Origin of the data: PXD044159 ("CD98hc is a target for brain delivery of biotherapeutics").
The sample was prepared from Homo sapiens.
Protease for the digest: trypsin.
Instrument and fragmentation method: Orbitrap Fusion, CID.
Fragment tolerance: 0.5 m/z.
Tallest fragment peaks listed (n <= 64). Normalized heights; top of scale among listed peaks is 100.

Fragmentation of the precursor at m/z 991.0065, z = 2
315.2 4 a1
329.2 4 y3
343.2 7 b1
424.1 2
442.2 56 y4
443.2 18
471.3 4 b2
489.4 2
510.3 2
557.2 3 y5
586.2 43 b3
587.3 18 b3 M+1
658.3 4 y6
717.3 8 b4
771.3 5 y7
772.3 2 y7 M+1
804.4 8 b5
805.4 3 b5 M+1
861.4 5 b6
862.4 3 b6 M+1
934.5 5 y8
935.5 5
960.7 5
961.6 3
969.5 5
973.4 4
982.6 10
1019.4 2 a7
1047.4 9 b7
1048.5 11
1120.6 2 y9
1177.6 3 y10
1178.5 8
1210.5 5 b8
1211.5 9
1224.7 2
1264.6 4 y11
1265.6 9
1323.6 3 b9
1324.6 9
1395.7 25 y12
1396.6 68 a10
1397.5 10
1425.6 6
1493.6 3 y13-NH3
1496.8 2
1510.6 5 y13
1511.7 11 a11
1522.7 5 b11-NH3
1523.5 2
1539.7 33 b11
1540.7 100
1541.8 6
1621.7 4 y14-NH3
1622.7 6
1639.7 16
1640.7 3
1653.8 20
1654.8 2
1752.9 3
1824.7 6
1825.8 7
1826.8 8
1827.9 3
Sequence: [+229.1629]-IQDMSGWYLTDLPGR
ID confidence: 99%
Modified residues: a TMT 6/10/11-plex tag on the N-terminus
Molecular formula: C86[13C]4H138N21[15N]O26S
Monoisotopic mass: 1979.9978 Da
Error: +0.3 ppm
Protein match: Laminin subunit alpha-2 (LAMA2, P24043)
Measured neutral mass: 1979.998 Da
Stretches of unproven order: P13-R15